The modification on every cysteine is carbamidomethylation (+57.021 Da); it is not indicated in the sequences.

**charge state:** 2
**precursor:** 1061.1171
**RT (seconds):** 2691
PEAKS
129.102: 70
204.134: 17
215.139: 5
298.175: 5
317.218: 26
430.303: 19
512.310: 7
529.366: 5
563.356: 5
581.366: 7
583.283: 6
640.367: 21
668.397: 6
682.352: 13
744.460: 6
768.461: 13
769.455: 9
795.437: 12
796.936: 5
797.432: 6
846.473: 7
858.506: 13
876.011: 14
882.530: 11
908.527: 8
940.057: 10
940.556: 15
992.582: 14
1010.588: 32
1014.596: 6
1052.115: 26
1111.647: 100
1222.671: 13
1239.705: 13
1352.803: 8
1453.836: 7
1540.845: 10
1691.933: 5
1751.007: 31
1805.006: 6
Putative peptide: ELKPLSTLQPGVNSGAVILGK
Confidence: very high
Alternative assignments: none found
PTMs: none
Share of listed intensity explained: 87%
Backbone bonds with an ion: 13 of 20
Taxon: Homo sapiens
Peak labels: 129.102 = y1-H2O, 204.134 = y2, 215.139 = a2, 298.175 = internal-PLS, 317.218 = y3, 430.303 = y4, 512.310 = internal-PLSTL, 529.366 = y5, 563.356 = b5-H2O, 581.366 = b5, 640.367 = internal-PLSTLQ, 668.397 = b6, 744.460 = y8, 796.936 = b16^2, 797.432 = b16^2 isotope, 846.473 = b17^2, 858.506 = y9, 876.011 = y18^2, 882.530 = b8, 940.057 = y19^2, 940.556 = y19^2 isotope, 992.582 = b9-H2O, 1010.588 = b9, 1014.596 = y11, 1052.115 = parent-H2O^2, 1111.647 = y12, 1222.671 = y13-NH3, 1239.705 = y13, 1453.836 = y15, 1691.933 = b17, 1751.007 = y18, 1805.006 = b18

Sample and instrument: The material is from Homo sapiens. Peptide fragmentation: HCD.